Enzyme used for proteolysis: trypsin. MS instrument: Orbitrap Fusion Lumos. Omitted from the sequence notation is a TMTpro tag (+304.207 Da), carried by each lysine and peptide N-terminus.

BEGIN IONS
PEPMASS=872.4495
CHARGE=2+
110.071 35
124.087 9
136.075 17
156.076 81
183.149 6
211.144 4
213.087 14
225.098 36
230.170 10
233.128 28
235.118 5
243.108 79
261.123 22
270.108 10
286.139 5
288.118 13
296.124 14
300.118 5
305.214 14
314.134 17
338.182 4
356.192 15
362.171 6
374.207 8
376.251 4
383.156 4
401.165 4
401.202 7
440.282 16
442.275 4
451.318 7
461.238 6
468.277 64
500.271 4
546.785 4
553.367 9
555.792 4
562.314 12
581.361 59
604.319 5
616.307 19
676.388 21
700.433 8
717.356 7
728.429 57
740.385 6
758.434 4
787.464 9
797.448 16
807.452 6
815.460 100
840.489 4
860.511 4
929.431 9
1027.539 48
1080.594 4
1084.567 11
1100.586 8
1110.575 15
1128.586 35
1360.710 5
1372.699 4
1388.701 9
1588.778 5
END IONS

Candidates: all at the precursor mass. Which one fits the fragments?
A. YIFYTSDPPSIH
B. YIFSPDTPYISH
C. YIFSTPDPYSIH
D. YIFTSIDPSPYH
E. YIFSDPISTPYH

The answer is YIFSPDTPYISH, option B.

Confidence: 0.99
Fragment assignments:
815.460: b(4)
156.076: y(1)
243.108: y(2)
468.277: b(1)
581.361: b(2)
728.429: b(3)
1027.539: b(6)
225.098: y(2)-18
110.071: immonium H
1128.586: b(7)
233.128: int(PY-28)
261.123: int(PY)
616.307: y(5)
314.134: int(PDT)
136.075: immonium Y
797.448: b(4)-18
440.282: a(1)
1110.575: b(7)-18
356.192: y(3)
305.214: whole tag
296.124: int(PDT-18)
213.087: int(PD)
929.431: y(8)
553.367: a(2)
787.464: a(4)
1388.701: b(9)
374.207: int(PYI)
1100.586: a(7)
700.433: a(3)
717.356: y(6)
362.171: int(TPY)
461.238: int(PYIS)
300.118: int(SPD)
1360.710: a(9)
338.182: y(3)-18
401.165: int(SPDT)